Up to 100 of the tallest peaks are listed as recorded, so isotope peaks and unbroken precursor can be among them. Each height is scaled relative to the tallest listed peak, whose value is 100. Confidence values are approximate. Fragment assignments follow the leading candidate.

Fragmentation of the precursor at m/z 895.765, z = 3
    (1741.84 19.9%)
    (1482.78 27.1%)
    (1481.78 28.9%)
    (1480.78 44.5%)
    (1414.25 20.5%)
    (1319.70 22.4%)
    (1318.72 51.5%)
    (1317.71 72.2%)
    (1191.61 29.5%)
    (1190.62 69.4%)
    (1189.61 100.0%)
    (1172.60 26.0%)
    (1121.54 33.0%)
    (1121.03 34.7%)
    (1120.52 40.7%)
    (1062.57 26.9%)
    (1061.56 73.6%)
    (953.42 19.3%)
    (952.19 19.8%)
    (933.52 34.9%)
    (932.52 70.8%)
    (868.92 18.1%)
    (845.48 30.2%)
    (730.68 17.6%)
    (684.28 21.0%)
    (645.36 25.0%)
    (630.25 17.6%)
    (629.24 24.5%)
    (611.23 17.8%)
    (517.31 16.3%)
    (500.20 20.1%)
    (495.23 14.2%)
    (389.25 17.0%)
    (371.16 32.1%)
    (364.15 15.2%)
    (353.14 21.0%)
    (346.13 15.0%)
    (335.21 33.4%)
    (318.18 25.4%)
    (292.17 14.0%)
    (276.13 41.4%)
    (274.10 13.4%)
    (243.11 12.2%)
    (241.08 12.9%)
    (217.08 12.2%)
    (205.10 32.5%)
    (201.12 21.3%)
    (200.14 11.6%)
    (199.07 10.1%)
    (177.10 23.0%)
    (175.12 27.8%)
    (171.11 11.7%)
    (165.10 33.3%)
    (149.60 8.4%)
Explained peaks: 175.12: y1 +R; 389.25: y3 +TI; 517.31: y4 +Q; 645.36: y5 +Q; 845.48: y7 +SL; 932.52: y8 +S; 1061.56: y9 +E; 1189.61: y10 +Q; 1317.71: y11 +K; 1480.78: y12 +Y; 1120.52: y19²⁺; 171.11: b2 +LG; 318.18: b3 +F; 1172.60: y10-NH3; 177.10: GF-CO internal; 199.07: SE-H2O internal; 201.12: SL internal; 205.10: GF internal; 217.08: SE internal; 274.10: GSE internal; 276.13: FQ internal; 346.13: SEE internal; 371.16: PGSE internal; 629.24: PGSEEE internal; 630.25: PGSEEE internal isotope; 933.52: y8 isotope; 1062.57: y9 isotope; 1121.03: y19²⁺ isotope; 1121.54: y19²⁺ 2nd isotope; 1190.62: y10 isotope; 1191.61: y10 2nd isotope; 1318.72: y11 isotope; 1481.78: y12 isotope; 1482.78: y12 2nd isotope
Possible identities:
- LGFQPGSEEEMYKQESSLQQTIR (prob. 0.99)
Mods: none
Chemical formula: C115H181N31O41S
Calculated mass: 2684.2752 Da
Share of listed intensity explained: 76%
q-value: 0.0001
Source protein: Structural maintenance of chromosomes protein (MMYC01_207576, A0A175VV81)
Protein positions: 469-491
Organism: Madurella mycetomatis
Residues whose order the peaks leave open: L1-G2, P5-M11, S17-L18, T21-I22

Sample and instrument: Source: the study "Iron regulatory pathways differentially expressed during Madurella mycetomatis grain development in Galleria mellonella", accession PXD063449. The sample derives from Madurella mycetomatis. The sample: strain: MM55; material: mycelia; treatment: iron limitation; time: 7 days; medium: iron-deplete yeast nitrogen base with glucose and glutamine, pH 6.5; extract: SDS lysate, FASP tryptic digest. The digest was prepared with trypsin. Spectra were acquired by HCD fragmentation; the instrument was Q Exactive.